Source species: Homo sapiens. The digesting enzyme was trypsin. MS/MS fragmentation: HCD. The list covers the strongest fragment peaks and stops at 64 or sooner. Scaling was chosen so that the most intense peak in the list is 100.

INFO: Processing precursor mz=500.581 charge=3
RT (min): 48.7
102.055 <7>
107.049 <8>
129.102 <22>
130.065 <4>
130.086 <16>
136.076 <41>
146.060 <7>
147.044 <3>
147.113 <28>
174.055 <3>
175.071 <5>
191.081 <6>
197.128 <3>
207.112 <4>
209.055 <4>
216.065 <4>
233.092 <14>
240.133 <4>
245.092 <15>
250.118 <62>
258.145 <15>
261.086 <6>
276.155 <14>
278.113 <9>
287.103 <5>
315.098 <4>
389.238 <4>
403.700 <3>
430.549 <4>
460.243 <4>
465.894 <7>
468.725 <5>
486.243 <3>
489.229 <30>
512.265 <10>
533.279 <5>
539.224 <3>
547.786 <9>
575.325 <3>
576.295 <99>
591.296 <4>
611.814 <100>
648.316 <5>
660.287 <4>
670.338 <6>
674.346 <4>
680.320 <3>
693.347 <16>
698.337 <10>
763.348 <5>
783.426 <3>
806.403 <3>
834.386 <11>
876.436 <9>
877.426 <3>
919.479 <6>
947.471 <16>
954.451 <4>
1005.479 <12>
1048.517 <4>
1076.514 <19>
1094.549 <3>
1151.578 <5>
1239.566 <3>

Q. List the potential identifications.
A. NYAGAYREWLEK
Confidence: 0.99

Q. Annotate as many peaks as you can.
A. 102.06 imm E, 129.10 y1-H2O, 130.09 y1-NH3, 136.08 imm Y, 147.11 y1, 250.12 a2, 258.15 y2-H2O, 261.09 b2-NH3, 276.16 y2, 278.11 b2, 389.24 y3, 512.27 y7(2+), 547.79 y8(2+), 575.33 y4, 576.30 y9(2+), 611.81 y10(2+), 693.35 y11(2+), 1094.55 y8, 1151.58 y9

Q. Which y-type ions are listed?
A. y1, y2, y3, y4, y7, y8, y9, y10 and y11.

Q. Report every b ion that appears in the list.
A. b2.